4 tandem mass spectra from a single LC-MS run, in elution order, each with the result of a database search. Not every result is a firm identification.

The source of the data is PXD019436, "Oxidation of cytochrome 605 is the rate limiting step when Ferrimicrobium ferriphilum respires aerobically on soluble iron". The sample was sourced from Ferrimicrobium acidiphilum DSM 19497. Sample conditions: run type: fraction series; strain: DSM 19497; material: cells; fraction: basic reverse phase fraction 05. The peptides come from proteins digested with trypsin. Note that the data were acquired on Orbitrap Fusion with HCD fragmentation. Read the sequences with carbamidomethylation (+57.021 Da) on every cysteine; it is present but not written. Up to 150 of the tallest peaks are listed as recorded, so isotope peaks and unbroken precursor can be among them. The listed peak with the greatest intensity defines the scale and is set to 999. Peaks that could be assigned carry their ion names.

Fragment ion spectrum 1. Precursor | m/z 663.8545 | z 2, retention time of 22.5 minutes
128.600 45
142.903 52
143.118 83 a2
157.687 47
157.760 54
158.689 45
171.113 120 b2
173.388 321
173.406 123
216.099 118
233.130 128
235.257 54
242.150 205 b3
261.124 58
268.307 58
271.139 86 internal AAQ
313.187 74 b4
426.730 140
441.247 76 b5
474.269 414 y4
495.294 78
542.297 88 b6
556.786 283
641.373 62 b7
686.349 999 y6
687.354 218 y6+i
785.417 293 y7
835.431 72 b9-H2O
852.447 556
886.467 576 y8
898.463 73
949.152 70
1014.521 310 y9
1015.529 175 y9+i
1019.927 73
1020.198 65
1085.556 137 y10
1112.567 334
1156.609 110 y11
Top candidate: AVAAQTVPN(+0.98)PTTR
Estimated confidence: high, 90%
Modifications: deamidation on N9 | Precursor neutral mass: 1325.694 Da | Residues the ladder does not order: A1-V2, P8-N9, P10-R13

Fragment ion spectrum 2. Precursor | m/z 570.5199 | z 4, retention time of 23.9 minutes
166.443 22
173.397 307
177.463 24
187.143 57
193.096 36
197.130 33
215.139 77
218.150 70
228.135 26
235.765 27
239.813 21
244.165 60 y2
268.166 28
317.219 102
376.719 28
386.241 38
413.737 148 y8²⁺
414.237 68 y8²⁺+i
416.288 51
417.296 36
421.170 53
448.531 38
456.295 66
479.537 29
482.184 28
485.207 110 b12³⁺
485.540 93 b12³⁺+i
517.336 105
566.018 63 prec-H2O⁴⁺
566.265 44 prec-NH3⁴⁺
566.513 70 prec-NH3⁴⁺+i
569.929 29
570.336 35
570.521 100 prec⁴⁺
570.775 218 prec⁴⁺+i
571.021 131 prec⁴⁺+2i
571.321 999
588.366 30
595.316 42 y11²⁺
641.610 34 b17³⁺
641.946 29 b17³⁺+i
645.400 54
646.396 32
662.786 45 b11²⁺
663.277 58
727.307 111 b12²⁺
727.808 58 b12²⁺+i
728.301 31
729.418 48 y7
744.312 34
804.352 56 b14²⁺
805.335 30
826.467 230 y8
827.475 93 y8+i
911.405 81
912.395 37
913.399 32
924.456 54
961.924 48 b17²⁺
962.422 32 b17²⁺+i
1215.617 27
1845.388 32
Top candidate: SDHEEKNSYPHQ(+0.98)PGSLDLPK
Estimated confidence: moderate, 65%
Runners-up: SDHEEKN(+0.98)SYPHQPGSLDLPK [very low, 20%]
Too few site-determining ions to place the modification firmly.
Precursor neutral mass: 2278.050 Da

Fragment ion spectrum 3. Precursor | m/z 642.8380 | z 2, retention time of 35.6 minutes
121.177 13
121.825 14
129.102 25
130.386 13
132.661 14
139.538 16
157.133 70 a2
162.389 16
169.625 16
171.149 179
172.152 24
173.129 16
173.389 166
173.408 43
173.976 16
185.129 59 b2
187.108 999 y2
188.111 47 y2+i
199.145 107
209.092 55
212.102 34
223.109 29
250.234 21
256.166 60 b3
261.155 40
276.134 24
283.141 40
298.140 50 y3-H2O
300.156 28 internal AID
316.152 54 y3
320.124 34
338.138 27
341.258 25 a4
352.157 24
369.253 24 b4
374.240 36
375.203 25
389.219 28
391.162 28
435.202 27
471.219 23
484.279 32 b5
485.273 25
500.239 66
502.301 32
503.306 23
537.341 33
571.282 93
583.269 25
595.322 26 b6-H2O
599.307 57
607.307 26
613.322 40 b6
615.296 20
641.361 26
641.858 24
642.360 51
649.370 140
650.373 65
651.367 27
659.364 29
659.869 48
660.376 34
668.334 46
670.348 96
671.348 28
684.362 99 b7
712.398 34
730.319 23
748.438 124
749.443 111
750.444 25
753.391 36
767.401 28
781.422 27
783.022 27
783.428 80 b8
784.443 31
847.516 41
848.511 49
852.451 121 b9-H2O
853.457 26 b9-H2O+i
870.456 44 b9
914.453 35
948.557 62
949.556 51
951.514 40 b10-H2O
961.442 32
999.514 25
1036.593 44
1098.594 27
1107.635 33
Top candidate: AIAIDEAVSVEPA
Estimated confidence: very high, 99%
Modifications: none | Precursor neutral mass: 1283.661 Da | Residues the ladder does not order: A1-I2, P12-A13

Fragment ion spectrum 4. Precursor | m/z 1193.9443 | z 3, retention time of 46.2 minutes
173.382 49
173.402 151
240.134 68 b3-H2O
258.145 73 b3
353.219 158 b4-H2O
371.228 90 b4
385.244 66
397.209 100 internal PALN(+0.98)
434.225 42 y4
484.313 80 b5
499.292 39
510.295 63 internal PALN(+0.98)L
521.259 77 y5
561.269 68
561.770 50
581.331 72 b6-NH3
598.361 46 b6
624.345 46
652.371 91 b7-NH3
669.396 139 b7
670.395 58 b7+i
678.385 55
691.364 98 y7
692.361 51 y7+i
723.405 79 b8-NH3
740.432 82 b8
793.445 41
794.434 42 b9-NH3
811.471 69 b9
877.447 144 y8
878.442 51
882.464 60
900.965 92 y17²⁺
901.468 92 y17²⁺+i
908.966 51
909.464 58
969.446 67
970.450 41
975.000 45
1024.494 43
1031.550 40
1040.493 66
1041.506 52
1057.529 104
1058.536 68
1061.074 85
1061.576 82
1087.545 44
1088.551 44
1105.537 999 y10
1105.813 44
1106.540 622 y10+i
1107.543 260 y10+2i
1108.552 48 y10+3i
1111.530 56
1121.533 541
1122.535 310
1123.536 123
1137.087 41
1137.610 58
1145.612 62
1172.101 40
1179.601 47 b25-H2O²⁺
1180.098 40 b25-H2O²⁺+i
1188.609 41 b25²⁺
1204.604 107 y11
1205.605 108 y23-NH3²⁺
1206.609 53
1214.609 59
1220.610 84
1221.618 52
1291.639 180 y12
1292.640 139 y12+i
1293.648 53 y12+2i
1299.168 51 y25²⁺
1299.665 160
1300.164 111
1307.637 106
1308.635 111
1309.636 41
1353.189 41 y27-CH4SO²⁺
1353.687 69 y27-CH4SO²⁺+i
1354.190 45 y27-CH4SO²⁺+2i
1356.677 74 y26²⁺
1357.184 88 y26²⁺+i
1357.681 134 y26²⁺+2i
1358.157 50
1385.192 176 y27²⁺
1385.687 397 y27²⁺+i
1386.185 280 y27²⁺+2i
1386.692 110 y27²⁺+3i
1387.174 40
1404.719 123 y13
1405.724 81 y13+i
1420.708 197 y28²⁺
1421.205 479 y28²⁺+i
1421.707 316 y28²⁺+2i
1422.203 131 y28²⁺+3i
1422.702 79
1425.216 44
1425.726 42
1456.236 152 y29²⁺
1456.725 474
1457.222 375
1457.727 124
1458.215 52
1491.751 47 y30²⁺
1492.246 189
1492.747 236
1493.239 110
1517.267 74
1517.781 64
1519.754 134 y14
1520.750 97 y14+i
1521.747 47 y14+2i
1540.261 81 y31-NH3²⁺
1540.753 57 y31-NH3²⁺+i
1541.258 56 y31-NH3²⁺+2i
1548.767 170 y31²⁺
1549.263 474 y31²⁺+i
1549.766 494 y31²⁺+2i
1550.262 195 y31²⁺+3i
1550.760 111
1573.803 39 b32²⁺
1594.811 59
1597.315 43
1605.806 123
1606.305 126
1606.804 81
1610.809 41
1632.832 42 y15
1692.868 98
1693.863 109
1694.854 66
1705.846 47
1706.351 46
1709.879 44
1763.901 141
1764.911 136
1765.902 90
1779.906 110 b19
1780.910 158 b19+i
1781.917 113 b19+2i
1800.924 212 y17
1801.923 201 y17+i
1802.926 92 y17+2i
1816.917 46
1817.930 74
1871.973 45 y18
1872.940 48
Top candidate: AVSLLNAAAGN(+0.98)GIAHTM(+15.99)VAPALN(+0.98)LSVPMWGLSGTEK
Estimated confidence: low, 60%
Runners-up: AVSLLNAAAGN(+0.98)GIAHTMVAP(+15.99)ALN(+0.98)LSVPMWGLSGTEK [very low, 10%]
Too few site-determining ions to place the modification firmly.
Precursor neutral mass: 3578.811 Da